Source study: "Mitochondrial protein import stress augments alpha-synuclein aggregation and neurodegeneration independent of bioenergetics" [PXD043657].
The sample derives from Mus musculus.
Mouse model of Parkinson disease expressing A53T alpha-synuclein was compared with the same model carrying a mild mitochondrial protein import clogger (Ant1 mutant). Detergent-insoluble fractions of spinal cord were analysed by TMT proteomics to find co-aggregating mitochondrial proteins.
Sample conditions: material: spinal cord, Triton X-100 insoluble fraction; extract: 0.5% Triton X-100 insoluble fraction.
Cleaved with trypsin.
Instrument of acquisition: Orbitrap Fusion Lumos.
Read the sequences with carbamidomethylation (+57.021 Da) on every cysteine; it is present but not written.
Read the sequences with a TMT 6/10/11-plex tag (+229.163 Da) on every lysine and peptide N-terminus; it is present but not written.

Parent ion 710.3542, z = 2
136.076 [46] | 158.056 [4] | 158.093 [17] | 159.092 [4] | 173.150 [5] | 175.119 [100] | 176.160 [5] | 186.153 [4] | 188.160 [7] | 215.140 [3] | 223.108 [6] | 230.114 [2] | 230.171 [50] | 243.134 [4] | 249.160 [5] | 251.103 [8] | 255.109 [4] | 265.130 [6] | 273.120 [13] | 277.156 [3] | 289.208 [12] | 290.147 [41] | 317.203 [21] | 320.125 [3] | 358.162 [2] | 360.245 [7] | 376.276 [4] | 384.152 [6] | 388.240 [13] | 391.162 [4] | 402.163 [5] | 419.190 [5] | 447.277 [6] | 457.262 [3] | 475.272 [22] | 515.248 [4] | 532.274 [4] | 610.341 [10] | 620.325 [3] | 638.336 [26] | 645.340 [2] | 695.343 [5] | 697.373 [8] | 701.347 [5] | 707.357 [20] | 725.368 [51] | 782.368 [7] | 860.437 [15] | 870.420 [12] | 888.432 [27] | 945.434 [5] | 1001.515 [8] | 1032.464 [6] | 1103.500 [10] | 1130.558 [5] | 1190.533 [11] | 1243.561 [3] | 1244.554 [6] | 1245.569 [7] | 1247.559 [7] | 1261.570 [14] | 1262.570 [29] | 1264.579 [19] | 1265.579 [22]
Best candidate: SASYSYLEDR
Confidence: confident, 99%
Mass error: +4.1 ppm; Explained intensity: 78%; Bond coverage: 9 of 9; Source protein: Protein phosphatase 1 regulatory subunit 12A (Ppp1r12a, Q9DBR7); Residues whose order the peaks leave open: none
Annotated peaks:
136.076 [46] <imm. Y> | 158.056 [4] <?> | 158.093 [17] <y1-NH3> | 159.092 [4] <?> | 173.150 [5] <?> | 175.119 [100] <y1> | 176.160 [5] <?> | 186.153 [4] <?> | 188.160 [7] <?> | 215.140 [3] <internal LE-CO> | 223.108 [6] <internal SY-CO> | 230.114 [2] <?> | 230.171 [50] <whole tag> | 243.134 [4] <internal LE> | 249.160 [5] <internal YL-CO> | 251.103 [8] <internal SY> | 255.109 [4] <?> | 265.130 [6] <?> | 273.120 [13] <y2-NH3> | 277.156 [3] <internal YL> | 289.208 [12] <a1> | 290.147 [41] <y2> | 317.203 [21] <b1> | 320.125 [3] <?> | 358.162 [2] <internal LED> | 360.245 [7] <a2> | 376.276 [4] <?> | 384.152 [6] <?> | 388.240 [13] <b2> | 391.162 [4] <?> | 402.163 [5] <y3-NH3> | 419.190 [5] <y3> | 447.277 [6] <a3> | 457.262 [3] <b3-H2O> | 475.272 [22] <b3> | 515.248 [4] <y4-NH3> | 532.274 [4] <y4> | 610.341 [10] <a4> | 620.325 [3] <b4-H2O> | 638.336 [26] <b4> | 645.340 [2] <?> | 695.343 [5] <y5> | 697.373 [8] <a5> | 701.347 [5] <p-H2O++> | 707.357 [20] <b5-H2O> | 725.368 [51] <b5> | 782.368 [7] <y6> | 860.437 [15] <a6> | 870.420 [12] <b6-H2O> | 888.432 [27] <b6> | 945.434 [5] <y7> | 1001.515 [8] <b7> | 1032.464 [6] <y8> | 1103.500 [10] <y9> | 1130.558 [5] <b8> | 1190.533 [11] <?> | 1243.561 [3] <?> | 1244.554 [6] <?> | 1245.569 [7] <?> | 1247.559 [7] <?> | 1261.570 [14] <?> | 1262.570 [29] <?> | 1264.579 [19] <?> | 1265.579 [22] <?>